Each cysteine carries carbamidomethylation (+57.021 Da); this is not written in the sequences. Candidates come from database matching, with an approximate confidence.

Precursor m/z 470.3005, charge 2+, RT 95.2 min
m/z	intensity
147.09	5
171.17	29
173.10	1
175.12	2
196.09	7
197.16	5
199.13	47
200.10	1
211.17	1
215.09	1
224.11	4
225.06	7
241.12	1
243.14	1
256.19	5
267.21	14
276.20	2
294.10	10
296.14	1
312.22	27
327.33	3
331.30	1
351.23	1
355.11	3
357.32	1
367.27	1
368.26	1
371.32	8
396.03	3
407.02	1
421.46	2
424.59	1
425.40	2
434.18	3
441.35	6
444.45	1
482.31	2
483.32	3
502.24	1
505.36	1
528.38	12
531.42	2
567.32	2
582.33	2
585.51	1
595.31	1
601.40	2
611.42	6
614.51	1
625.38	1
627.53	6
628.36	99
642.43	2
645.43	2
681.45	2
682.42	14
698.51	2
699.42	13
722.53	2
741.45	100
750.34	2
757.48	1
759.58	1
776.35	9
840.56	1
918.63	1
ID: VVLPAELAK, 99%
Elemental formula: C44H78N10O12 | Calculated mass: 938.5801 Da | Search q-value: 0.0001 | From protein: Histone H2B (CGC20_37465, A0A3S7WUK6) | Position in protein: 88-96 | Species: Leishmania donovani | Neutral mass: 938.586 Da
Marked peaks: {"y(1)": 147.09, "y(6)": 628.36, "y(7)": 741.45, "y(7)++": 371.32, "b(2)": 199.13, "b(3)": 312.22, "y(6)-NH3": 611.42, "b(3)-H2O": 294.10, "a(2)": 171.17}

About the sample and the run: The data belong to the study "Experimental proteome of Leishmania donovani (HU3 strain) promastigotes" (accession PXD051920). The biological source of the sample is Leishmania donovani. Recorded for this sample: strain: HU3; material: promastigote cells; time: mid-logarithmic growth phase; medium: RPMI with 10% fetal bovine serum and hemin. For digestion, trypsin was used. The experiment used LTQ Orbitrap Velos as its mass spectrometer. Fragment m/z values are accurate only to about 0.5.